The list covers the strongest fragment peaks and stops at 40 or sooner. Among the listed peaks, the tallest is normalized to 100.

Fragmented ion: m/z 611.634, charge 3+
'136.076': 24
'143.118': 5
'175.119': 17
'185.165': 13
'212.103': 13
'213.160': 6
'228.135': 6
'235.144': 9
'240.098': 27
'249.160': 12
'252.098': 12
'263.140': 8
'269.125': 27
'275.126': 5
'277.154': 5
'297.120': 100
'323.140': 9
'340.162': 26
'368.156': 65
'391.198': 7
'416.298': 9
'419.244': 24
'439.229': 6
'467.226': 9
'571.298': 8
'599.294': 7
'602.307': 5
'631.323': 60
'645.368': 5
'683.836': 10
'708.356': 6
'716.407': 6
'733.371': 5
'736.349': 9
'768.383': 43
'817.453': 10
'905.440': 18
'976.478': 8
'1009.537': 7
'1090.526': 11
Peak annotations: y1 (175.119) | y3 (419.244) | y5 (631.323) | y6 (768.383) | y7 (905.440) | y8 (976.478) | y9 (1090.526) | y10^2+ (602.307) | y11^2+ (683.836) | y12^2+ (733.371) | b3 (240.098) | b4 (297.120) | b5 (368.156) | b6 (467.226) | a3 (212.103) | a4 (269.125) | a5 (340.162) | a6 (439.229) | internal LN (228.135) | internal VY-CO (235.144) | internal YL-CO (249.160) | internal VY (263.140) | internal HH (275.126) | internal YL (277.154) | internal YLN (391.198) | imm. Y (136.076)
Putative peptide: (-17.03)-QGAGAVYLNAHHPDIMR 99%
PTMs: cyclisation to pyroglutamate on the N-terminus
Formula: C80H121N25O23S
Explained intensity: 83%
Bond coverage: 12 of 16
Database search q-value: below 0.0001
Measured neutral mass: 1831.880 Da
Stretches of unproven order: Q1-A3, P13-D14, I15-M16

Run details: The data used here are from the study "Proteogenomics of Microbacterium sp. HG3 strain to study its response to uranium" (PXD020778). Sample species: Microbacterium sp. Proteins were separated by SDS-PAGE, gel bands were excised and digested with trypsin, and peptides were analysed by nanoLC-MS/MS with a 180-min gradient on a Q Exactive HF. Recorded for this sample: strain: HG3. Cleavage enzyme: trypsin. Instrument for these spectra: Q Exactive HF.